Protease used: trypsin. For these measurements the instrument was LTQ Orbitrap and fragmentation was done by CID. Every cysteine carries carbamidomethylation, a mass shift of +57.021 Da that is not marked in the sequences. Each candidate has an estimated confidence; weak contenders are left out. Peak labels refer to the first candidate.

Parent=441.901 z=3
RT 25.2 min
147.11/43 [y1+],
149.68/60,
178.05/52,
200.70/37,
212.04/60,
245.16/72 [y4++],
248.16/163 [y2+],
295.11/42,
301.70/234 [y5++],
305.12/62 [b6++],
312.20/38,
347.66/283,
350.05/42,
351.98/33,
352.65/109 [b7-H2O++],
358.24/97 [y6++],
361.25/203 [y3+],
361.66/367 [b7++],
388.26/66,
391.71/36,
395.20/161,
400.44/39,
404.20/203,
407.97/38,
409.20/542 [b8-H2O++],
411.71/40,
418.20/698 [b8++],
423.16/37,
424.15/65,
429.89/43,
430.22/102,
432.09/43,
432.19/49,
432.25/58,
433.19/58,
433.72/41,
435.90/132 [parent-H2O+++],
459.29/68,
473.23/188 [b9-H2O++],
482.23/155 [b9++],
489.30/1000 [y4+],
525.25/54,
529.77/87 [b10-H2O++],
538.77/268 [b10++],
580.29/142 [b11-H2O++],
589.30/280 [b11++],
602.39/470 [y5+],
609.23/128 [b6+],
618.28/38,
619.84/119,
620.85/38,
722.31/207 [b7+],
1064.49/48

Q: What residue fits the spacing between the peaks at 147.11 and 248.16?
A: They sit 101.05 apart, and that matches threonine (T) (residue mass 101.05).

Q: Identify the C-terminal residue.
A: K = lysine.

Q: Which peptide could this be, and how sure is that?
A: SHPN(deam)GDLLQLTK
ID confidence: 90%

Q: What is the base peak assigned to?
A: You are looking at y4+ at m/z 489.30, which corresponds to the last 4 residues (QLTK), charge 1+.

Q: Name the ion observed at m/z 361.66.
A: m/z 361.66 is assigned as b7++, that is, the first 7 residues (SHPNGDL), charge 2+.

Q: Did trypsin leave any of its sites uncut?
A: No missed sites.

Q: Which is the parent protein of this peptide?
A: Lipid II:glycine glycyltransferase (femX, P0C1Q0), residues 17 to 28 (not unique: other genes encoding it, 2).